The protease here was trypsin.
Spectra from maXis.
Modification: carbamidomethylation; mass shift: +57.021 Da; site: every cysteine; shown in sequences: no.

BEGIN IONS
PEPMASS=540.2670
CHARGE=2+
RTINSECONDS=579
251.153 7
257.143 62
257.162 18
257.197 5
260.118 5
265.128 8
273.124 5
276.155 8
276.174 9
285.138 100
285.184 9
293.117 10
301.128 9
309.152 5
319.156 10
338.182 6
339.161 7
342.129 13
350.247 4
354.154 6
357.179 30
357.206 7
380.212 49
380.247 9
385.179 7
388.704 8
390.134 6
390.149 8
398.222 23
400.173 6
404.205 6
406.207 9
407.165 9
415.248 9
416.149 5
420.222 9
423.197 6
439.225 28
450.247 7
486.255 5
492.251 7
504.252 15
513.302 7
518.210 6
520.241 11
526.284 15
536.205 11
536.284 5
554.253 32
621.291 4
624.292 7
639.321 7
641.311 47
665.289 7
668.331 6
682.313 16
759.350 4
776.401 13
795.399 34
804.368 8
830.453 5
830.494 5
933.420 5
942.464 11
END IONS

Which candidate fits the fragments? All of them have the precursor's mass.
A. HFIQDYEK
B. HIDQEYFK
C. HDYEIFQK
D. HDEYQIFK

Choice A, HFIQDYEK. b and y ions matched in the spectrum: 12 for A, 3 for B, 3 for C and 2 for D.

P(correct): 0.99
Fragment annotation: a2 (257.143), y2 (276.155), b2 (285.138), int YE (293.117), int IQD (357.179), b3-H2O (380.212), b3 (398.222), y3 (439.225), int FIQD (504.252), b4 (526.284), int QDYE (536.205), y4 (554.253), b5-NH3 (624.292), b5 (641.311), y5-NH3 (665.289), y5 (682.313), y6 (795.399), b6 (804.368), b7 (933.420), y7 (942.464)